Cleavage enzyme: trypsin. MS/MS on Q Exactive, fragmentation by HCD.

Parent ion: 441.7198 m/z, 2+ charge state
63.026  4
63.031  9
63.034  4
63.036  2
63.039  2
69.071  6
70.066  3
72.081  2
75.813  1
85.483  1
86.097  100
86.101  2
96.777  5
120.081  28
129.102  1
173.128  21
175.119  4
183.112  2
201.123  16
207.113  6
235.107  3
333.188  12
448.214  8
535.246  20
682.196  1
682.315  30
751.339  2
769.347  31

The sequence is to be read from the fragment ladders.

The neutral mass of the precursor (m/z 441.7198, 2+) is 881.425 Da.

y-ion ladder, read starting at the C-terminus, from H2O plus a proton (19.018):
y1 175.119: +156.101 = R
y3 333.188: +158.069 = possibly A + S, or G + T (order not shown)
y4 448.214: +115.026 = D
y5 535.246: +87.032 = S
y6 682.315: +147.069 = F
y7 769.347: +87.032 = S
Whole peptide (MH+) minus the last y ion: 113.09 = L/I

These steps get as far as LSFSD[gap 158.069]R, leaving the gaps open. L stands for leucine or isoleucine, which have the same mass.

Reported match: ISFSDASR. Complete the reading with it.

AS weighs 158.069, for the gap of 158.069.
Its calculated mass is 881.424 Da, and the precursor gives 881.425.

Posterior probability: 0.99
Marked peaks:
y(1): 175.119
y(3): 333.188
y(4): 448.214
y(5): 535.246
y(6): 682.315
y(7): 769.347
b(2): 201.123
y(7)-H2O: 751.339
b(2)-H2O: 183.112
a(2): 173.128
SF-CO internal: 207.113
SF internal: 235.107
imm. L/I: 86.097
imm. F: 120.081